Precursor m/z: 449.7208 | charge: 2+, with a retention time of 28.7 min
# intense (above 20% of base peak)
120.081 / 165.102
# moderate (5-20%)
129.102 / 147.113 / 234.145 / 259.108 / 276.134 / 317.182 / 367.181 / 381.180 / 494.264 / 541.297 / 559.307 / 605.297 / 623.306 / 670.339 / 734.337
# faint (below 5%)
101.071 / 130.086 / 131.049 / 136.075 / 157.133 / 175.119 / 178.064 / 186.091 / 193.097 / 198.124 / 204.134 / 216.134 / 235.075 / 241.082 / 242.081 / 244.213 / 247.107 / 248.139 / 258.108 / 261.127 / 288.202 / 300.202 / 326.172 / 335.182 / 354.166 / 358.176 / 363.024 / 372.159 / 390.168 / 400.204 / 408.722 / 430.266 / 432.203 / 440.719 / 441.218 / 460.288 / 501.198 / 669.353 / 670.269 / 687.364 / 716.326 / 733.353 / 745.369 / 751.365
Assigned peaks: 147.113 y1 +K, 234.145 y2 +S, 381.180 y3 +M[+15.9949], 494.264 y4 +I, 623.306 y5 +E, 751.365 y6 +Q, 276.134 b2 +FQ, 129.102 y1-H2O, 130.086 y1-NH3, 216.134 y2-H2O, 317.182 y3-CH4SO, 430.266 y4-CH4SO, 559.307 y5-CH4SO, 605.297 y5-H2O, 687.364 y6-CH4SO, 733.353 y6-H2O, 734.337 y6-NH3, 367.181 y6-H2O^2+, 259.108 b2-NH3, 248.139 a2, 440.719 precursor-H2O^2+, 235.075 internal M[+15.9949]S, 258.108 internal QE, 261.127 internal IM[+15.9949], 372.159 internal EIM[+15.9949]-H2O, 390.168 internal EIM[+15.9949], 101.071 imm Q, 120.081 imm F, 441.218 precursor-H2O^2+ isotope
Sequences that fit:
* FQEIM[+15.9949]SK, firm, 99%
Modifications: oxidation on M5
Elemental formula: C39H63N9O13S
Calculated monoisotopic mass: 897.4266 Da
Precursor mass error: +0.5 ppm
Explained intensity: 72%
Bond coverage: 6 of 6
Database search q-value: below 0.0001
Source protein: Actin-binding protein, cofilin/tropomyosin family (EHI_186840, C4LVQ1)
Location: 12-18
Protein's organism: Entamoeba histolytica
Order not fixed by the main ion series: none

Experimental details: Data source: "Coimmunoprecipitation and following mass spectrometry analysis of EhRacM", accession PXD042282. Species: Entamoeba histolytica HM-1:IMSS. Peptides were produced with trypsin as the protease. MS/MS acquired on Orbitrap Fusion Lumos.